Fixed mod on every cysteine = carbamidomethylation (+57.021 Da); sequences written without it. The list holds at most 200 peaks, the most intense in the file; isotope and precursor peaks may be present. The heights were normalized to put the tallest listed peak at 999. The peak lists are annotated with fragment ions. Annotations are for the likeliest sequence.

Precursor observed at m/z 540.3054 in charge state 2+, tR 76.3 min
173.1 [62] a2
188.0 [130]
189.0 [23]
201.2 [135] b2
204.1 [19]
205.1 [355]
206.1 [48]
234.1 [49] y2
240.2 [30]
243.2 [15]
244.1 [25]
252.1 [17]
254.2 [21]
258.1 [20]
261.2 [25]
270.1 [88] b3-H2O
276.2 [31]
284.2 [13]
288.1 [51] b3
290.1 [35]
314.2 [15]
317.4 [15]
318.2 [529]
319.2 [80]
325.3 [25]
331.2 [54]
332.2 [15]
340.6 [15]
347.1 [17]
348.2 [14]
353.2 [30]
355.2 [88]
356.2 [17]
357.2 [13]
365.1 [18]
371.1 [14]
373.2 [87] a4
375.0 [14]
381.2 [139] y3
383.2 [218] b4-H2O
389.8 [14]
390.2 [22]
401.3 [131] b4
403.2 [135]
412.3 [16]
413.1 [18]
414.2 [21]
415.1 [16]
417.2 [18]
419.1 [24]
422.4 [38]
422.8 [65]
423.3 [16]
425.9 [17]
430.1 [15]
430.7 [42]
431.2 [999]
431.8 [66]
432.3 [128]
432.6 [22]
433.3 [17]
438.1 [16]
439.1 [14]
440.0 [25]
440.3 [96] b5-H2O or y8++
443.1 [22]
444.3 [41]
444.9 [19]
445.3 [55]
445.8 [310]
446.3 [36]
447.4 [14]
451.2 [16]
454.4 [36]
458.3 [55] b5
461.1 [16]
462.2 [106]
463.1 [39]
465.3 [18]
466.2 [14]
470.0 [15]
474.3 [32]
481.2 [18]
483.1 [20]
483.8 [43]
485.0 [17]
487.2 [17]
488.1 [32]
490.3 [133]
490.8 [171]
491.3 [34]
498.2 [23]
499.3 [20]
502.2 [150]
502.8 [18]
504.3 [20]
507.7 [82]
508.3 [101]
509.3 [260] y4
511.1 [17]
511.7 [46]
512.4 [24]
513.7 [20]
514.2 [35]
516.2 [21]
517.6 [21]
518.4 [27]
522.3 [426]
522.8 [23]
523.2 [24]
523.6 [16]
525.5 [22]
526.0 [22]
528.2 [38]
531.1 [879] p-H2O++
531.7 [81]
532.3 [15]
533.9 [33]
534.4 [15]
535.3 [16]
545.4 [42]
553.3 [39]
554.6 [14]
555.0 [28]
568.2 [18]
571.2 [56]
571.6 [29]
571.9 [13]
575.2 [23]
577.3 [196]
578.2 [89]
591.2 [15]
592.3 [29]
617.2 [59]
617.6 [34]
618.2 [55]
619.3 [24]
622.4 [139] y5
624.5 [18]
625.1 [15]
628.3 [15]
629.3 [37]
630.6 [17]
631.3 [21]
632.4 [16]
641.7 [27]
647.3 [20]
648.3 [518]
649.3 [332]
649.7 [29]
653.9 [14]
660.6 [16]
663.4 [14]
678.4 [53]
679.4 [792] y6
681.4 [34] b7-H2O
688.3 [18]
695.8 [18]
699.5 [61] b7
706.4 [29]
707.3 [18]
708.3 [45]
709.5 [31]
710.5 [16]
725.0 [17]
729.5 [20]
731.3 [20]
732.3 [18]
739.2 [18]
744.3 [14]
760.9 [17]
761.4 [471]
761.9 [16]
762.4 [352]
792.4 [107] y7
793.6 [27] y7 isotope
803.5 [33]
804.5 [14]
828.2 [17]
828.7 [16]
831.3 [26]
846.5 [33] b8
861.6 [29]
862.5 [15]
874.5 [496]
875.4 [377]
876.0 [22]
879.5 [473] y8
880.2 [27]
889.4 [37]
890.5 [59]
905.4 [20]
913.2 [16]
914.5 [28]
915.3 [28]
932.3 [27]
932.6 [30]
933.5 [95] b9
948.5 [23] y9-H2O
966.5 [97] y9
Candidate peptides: {"LSSLGIQFSK": "99%"}
Modifications: none | Precursor error: -5.6 ppm | Matched intensity: 28% | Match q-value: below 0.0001 | Species: Prymnesium parvum | Measured neutral mass: 1078.596 Da | Residues whose order the peaks leave open: none

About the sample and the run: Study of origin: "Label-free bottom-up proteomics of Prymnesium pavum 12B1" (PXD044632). The sample is from Prymnesium parvum. Experimental condition: strain: 12B1; material: lyophilized cell pellet; extract: tryptic peptides (urea/SDS lysate). Proteins were cut into peptides with trypsin. Acquisition details: instrument Orbitrap Fusion, fragmentation CID. Low-resolution MS/MS; allow 0.5 m/z on fragment masses.